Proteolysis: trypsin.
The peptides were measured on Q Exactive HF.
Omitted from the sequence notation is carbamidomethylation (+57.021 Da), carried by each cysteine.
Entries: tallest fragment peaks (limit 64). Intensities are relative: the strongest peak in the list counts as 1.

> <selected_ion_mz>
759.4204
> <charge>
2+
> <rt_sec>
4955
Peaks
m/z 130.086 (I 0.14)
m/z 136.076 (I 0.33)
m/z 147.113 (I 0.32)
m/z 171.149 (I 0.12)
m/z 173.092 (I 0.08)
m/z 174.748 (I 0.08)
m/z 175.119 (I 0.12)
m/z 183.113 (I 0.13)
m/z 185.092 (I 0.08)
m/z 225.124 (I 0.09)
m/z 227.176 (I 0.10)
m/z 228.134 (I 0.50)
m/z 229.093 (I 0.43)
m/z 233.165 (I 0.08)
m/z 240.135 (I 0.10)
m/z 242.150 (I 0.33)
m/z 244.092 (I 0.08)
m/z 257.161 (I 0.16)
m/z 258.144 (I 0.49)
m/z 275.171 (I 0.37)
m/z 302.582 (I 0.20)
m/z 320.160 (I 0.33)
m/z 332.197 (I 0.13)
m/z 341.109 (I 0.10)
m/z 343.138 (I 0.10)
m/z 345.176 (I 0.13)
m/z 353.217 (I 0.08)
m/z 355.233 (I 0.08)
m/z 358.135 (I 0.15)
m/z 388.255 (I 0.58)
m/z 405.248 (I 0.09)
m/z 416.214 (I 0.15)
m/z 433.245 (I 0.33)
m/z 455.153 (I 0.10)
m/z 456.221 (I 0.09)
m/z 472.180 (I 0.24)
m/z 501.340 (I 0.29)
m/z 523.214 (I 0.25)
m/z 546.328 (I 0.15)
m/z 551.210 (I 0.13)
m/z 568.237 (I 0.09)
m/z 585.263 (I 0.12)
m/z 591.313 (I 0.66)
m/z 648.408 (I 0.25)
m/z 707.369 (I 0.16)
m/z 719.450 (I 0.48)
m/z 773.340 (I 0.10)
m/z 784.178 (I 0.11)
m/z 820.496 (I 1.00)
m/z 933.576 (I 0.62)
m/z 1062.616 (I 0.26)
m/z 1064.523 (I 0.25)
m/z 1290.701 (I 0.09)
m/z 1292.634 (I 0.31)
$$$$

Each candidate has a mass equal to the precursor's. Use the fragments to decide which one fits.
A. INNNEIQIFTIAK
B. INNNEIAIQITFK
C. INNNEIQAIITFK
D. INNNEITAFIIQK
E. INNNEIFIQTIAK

D, INNNEITAFIIQK. Number of matched b and y ions: 8 for A, 8 for B, 8 for C, 13 for D and 8 for E.

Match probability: 99%
Peak labels: 147.113: y1; 275.171: y2; 388.255: y3; 501.340: y4; 648.408: y5; 719.450: y6; 820.496: y7; 933.576: y8; 1062.616: y9; 1290.701: y11; 228.134: b2; 456.221: b4; 585.263: b5; 130.086: y1-NH3; 257.161: y2-H2O; 258.144: y2-NH3; 568.237: b5-NH3; 173.092: int. TA; 227.176: int. II; 229.093: int. NN; 242.150: int. IQ; 244.092: int. NE; 320.160: int. TAF; 332.197: int. AFI; 343.138: int. NNN; 355.233: int. IIQ; 358.135: int. NNE; 433.245: int. ITAF; 472.180: int. NNNE